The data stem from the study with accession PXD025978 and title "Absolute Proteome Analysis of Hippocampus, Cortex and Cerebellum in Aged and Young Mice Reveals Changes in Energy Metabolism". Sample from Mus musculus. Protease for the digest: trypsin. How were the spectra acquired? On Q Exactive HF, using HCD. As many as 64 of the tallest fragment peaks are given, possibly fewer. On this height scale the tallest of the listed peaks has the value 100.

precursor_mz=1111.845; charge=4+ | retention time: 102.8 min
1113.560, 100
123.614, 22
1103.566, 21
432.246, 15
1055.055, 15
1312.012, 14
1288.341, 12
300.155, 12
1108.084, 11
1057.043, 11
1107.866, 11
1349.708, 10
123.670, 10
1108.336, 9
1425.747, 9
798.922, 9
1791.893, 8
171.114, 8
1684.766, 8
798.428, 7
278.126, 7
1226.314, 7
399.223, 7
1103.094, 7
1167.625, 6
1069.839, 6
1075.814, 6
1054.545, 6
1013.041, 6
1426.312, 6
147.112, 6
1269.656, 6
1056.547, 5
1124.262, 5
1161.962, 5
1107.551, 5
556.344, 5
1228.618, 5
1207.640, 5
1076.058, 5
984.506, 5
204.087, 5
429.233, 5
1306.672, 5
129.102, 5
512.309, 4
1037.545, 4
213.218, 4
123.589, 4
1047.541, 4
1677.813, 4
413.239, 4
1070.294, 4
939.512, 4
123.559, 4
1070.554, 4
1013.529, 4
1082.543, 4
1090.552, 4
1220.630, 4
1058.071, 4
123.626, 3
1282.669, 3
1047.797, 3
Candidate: VAEVLAGEGHLYSRIPALLNTQPMLQLEYTATDRHPQALK
Confidence: fairly confident
Mods: none
Elemental formula: C198H319N55O59S
Calculated monoisotopic mass: 4443.3373 Da
Share of listed intensity explained: 18%
Backbone bonds with an ion: 9 of 39
Order taken from the database: V1-A2, A6-I15, P16-T21, P23-H35, P36-L39
Fragment assignments:
- y(1), 147.112
- y(5), 556.344
- y(18)++, 1056.547
- b(2), 171.114
- b(3), 300.155
- b(4), 399.223
- b(5), 512.309
- b(15)++, 798.428
- b(21)++, 1103.094
- y(1)-H2O, 129.102
- y(11)-NH3, 1220.630
- y(18)-H2O++, 1047.541
- b(15)++ iso1, 798.922
- y(18)++ iso1, 1057.043